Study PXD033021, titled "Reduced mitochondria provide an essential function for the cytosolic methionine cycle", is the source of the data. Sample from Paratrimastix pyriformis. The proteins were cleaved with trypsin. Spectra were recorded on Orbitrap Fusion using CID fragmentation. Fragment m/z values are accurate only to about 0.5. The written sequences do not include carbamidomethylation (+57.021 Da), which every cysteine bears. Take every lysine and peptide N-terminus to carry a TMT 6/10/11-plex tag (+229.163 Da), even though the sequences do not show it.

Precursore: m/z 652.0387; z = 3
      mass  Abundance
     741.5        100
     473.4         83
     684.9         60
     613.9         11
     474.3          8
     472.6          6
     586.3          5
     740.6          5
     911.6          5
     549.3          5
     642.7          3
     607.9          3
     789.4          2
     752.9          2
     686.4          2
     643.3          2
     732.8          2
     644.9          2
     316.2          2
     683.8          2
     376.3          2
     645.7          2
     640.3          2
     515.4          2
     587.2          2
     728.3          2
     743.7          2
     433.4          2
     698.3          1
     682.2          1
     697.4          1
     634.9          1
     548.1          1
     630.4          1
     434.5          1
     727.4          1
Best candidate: N(+0.98)AVPDALWEAAIPK
Estimated confidence: 95%
Modifications: deamidation on N1
From protein: Mannosyltransferase (PAPYR_8194, A0ABQ8UB77)
Taxon: Paratrimastix pyriformis
Measured neutral mass: 1953.094 Da
Order not fixed by the main ion series: N1-L7, P13-K14
What each peak is: y2+ (473.4) | b7+ (911.6) | b8++ (549.3) | b9++ (613.9) | b11++ (684.9) | b12++ (741.5) | y2+ isotope (474.3)